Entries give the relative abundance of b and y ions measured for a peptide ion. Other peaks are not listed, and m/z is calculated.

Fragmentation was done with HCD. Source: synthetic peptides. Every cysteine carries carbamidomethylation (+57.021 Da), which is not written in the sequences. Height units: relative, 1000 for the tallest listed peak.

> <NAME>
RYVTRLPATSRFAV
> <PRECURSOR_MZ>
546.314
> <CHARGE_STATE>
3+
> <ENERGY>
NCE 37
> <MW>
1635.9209
118.086/166 <y1>;189.123/130 <y2>;260.648/14 <b4^2+>;320.172/56 <b2>;336.192/17 <y3>;338.698/1000 <b5^2+>
395.240/124 <b6^2+>;419.240/308 <b3>;424.735/192 <y8^2+>;443.767/14 <b7^2+>;479.285/133 <b8^2+>;481.277/16 <y9^2+>
492.293/83 <y4>;520.288/193 <b4>;529.809/184 <b9^2+>;559.327/88 <y10^2+>;573.325/180 <b10^2+>;579.325/107 <y5>
609.851/160 <y11^2+>;651.375/27 <b11^2+>;680.373/309 <y6>;740.917/469 <y13^2+>;751.410/297 <y7>;848.462/806 <y8>
961.547/157 <y9>;1145.643/13 <b10>
END

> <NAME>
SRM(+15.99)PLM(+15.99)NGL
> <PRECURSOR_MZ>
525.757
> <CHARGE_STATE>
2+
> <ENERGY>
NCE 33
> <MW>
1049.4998
132.102/308 <y1>;189.123/255 <y2>;244.618/45 <b4^2+>;301.160/189 <b5^2+>;303.166/112 <y3>;374.678/245 <b6^2+>
391.176/669 <b3>;431.699/42 <b7^2+>;450.202/72 <y4>;460.210/335 <b8^2+>;601.313/1000 <b5>;660.339/101 <y6>
748.348/556 <b6>;862.391/127 <b7>;919.412/185 <b8>
END

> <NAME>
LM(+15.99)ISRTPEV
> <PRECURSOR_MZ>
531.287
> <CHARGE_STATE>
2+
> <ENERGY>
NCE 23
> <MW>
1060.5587
118.086/49 <y1>;261.127/493 <b2>;344.182/162 <y3>;359.699/21 <b6^2+>;374.211/116 <b3>;401.227/7 <y7^2+>
408.226/21 <b7^2+>;445.229/45 <y4>;461.243/19 <b4>;472.747/440 <b8^2+>;474.745/166 <y8^2+>;601.330/54 <y5>
617.344/56 <b5>;688.362/402 <y6>;718.392/186 <b6>;801.446/1000 <y7>;944.487/104 <b8>;948.482/79 <y8>
END

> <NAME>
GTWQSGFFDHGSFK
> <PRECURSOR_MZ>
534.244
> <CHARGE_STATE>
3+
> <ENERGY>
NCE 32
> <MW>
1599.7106
147.113/290 <y1>;159.076/276 <b2>;288.150/111 <y5^2+>;294.181/120 <y2>;345.156/29 <b3>;345.664/52 <y6^2+>
381.213/72 <y3>;419.198/229 <y7^2+>;438.235/330 <y4>;492.732/244 <y8^2+>;521.243/395 <y9^2+>;560.246/13 <b5>
564.759/1000 <y10^2+>;575.294/480 <y5>;582.249/10 <b10^2+>;617.268/12 <b6>;628.788/165 <y11^2+>;690.321/389 <y6>
721.828/102 <y12^2+>;837.389/434 <y7>;984.457/63 <y8>;1041.479/149 <y9>;1128.511/308 <y10>;1256.569/16 <y11>
END

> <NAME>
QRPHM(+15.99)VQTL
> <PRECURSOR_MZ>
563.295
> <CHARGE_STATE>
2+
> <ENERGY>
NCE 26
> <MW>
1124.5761
132.102/64 <y1>;233.150/245 <y2>;285.167/401 <b2>;333.661/93 <b5^2+>;361.208/105 <y3>;383.195/246 <b6^2+>
447.224/1000 <b7^2+>;497.748/621 <b8^2+>;519.279/154 <b4>;607.312/43 <y5>;666.314/173 <b5>;765.382/361 <b6>
841.424/335 <y7>;893.441/225 <b7>
END

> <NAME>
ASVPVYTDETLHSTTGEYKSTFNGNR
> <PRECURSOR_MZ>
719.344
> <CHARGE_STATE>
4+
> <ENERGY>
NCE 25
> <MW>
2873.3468
159.076/32 <b2>;175.119/15 <y1>;258.145/10 <b3>;460.226/10 <y4>;462.238/10 <y8^2+>;543.770/39 <y9^2+>
566.933/19 <y15^3+>;607.295/13 <y5>;608.291/18 <y10^2+>;636.802/16 <y11^2+>;638.310/21 <y17^3+>;681.324/14 <y18^3+>
687.326/15 <y12^2+>;708.342/15 <y6>;719.666/24 <y19^3+>;737.850/18 <y13^2+>;753.349/78 <y20^3+>;781.366/43 <y14^2+>
795.374/63 <y7>;807.703/363 <y21^3+>;840.726/76 <y22^3+>;849.895/34 <y15^2+>;873.077/1000 <y23^3+>;906.100/39 <y24^3+>
906.437/45 <y16^2+>;923.469/9 <y8>;956.961/28 <y17^2+>;1021.482/19 <y18^2+>;1078.996/35 <y19^2+>;1129.520/43 <y20^2+>
1211.051/109 <y21^2+>;1260.585/12 <y22^2+>
END

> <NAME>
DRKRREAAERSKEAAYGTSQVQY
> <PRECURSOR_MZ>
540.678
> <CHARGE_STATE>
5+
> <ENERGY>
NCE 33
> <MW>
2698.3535
182.081/1000 <y1>;272.135/5 <b2>;310.140/167 <y2>;356.720/85 <b5^2+>;400.230/5 <b3>;409.208/17 <y3>
538.292/19 <b13^3+>;556.800/11 <b9^2+>;585.650/94 <b15^3+>;640.005/113 <b16^3+>;659.012/198 <b17^3+>;678.366/114 <b11^2+>
692.695/155 <b18^3+>;721.705/217 <b19^3+>;764.391/346 <b20^3+>;797.414/24 <b21^3+>
END

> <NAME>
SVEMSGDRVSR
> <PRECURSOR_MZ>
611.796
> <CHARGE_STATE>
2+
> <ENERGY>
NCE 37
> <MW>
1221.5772
175.119/645 <y1>;187.108/1000 <b2>;262.151/116 <y2>;316.150/470 <b3>;316.677/29 <y5^2+>;345.188/55 <y6^2+>
361.219/215 <y3>;388.704/67 <y7^2+>;454.224/549 <y8^2+>;517.320/205 <y4>;518.746/263 <y9^2+>;568.280/131 <y10^2+>
689.369/40 <y6>;776.401/83 <y7>;862.372/151 <b8>;907.441/72 <y8>;961.441/36 <b9>;1036.484/75 <y9>
END

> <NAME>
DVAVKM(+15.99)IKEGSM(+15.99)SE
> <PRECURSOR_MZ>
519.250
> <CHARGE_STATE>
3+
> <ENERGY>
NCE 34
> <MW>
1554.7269
148.060/1000 <y1>;215.103/858 <b2>;235.092/660 <y2>;286.140/812 <b3>;382.128/40 <y3>;385.208/184 <b4>
515.784/45 <b9^2+>;544.294/31 <b10^2+>;586.270/96 <y10^2+>;587.810/101 <b11^2+>;635.805/32 <y11^2+>;660.339/67 <b6>
661.328/60 <b12^2+>;671.323/161 <y12^2+>;704.844/31 <b13^2+>;773.423/122 <b7>;783.319/24 <y7>;896.403/17 <y8>
END

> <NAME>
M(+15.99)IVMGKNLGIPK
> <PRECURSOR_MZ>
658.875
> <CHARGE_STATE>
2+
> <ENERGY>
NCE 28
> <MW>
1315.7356
147.113/290 <y1>;244.166/1000 <y2>;261.127/173 <b2>;360.195/151 <b3>;385.250/56 <y7^2+>;528.815/65 <y10^2+>
537.296/91 <b10^2+>;826.515/142 <y8>;957.555/249 <y9>;1056.623/231 <y10>;1073.585/309 <b10>
END

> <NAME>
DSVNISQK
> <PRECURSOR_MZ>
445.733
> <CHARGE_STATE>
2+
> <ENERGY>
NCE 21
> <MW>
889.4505
147.113/144 <y1>;203.066/342 <b2>;275.171/46 <y2>;295.169/12 <y5^2+>;302.135/81 <b3>;344.703/233 <y6^2+>
362.203/404 <y3>;388.219/69 <y7^2+>;416.178/113 <b4>;475.287/252 <y4>;529.262/76 <b5>;589.330/1000 <y5>
616.294/17 <b6>;688.399/535 <y6>;775.431/17 <y7>
END

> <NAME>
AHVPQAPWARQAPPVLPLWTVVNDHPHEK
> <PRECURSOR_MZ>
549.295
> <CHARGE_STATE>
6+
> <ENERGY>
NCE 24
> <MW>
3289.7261
147.113/43 <y1>;207.111/27 <y3^2+>;209.103/120 <b2>;267.145/496 <b5^2+>;302.664/368 <b6^2+>;308.172/522 <b3>
324.167/36 <y5^2+>;351.190/28 <b7^2+>;392.532/73 <y10^3+>;405.224/62 <b4>;413.214/54 <y3>;414.888/87 <b11^3+>
438.567/367 <b12^3+>;438.702/75 <y7^2+>;444.230/33 <b8^2+>;454.558/190 <y11^3+>;470.918/390 <b13^3+>;488.236/311 <y8^2+>
503.269/287 <b14^3+>;510.267/186 <y4>;524.604/1000 <y13^3+>;533.283/652 <b5>;536.292/209 <b15^3+>;537.770/431 <y9^2+>
562.298/121 <y14^3+>;573.986/176 <b16^3+>;588.294/934 <y10^2+>;604.320/446 <b6>;606.337/114 <b17^3+>;621.828/131 <b11^2+>
627.672/192 <y16^3+>;647.326/88 <y5>;657.347/771 <b12^2+>;660.023/213 <y17^3+>;681.333/931 <y11^2+>;705.873/84 <b13^2+>
737.875/132 <y12^2+>;786.402/722 <y13^2+>;802.101/52 <y21^3+>;803.934/508 <b15^2+>;842.944/106 <y14^2+>;860.476/313 <b16^2+>
876.396/80 <y7>;941.005/91 <y16^2+>;975.464/69 <y8>
END